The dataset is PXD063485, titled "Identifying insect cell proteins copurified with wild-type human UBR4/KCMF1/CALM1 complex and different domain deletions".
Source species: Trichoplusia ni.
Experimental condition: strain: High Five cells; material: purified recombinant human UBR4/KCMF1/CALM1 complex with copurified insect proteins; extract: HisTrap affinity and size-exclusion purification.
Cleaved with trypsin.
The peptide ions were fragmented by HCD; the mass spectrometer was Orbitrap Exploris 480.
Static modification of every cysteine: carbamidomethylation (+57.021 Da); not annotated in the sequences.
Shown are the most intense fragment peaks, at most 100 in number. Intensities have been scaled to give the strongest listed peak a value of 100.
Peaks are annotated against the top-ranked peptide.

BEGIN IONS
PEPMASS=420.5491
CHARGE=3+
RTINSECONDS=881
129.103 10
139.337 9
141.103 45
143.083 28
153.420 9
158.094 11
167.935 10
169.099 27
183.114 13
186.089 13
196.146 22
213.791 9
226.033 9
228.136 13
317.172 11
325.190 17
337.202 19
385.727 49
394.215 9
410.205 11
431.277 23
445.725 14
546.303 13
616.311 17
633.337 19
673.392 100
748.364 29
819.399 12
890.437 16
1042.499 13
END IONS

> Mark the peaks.
431.28 y4; 546.30 y5 +N[+0.9840]; 633.34 y6 +S; 317.17 y6++; 748.36 y7 +D; 819.40 y8 +A; 410.21 y8++; 890.44 y9 +A; 445.73 y9++; 228.14 b2 +LN; 129.10 y1-H2O; 616.31 y6-NH3

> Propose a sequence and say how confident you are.
LNAAAADSN[+0.9840]GARK
Estimated confidence: 98%

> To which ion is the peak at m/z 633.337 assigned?
m/z 633.337 is y6: the last 6 residues (SNGARK), charge 1+.

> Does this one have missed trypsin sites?
1 in total, after R12.

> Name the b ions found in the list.
b2.

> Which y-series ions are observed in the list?
y4, y5, y6, y7, y8 and y9.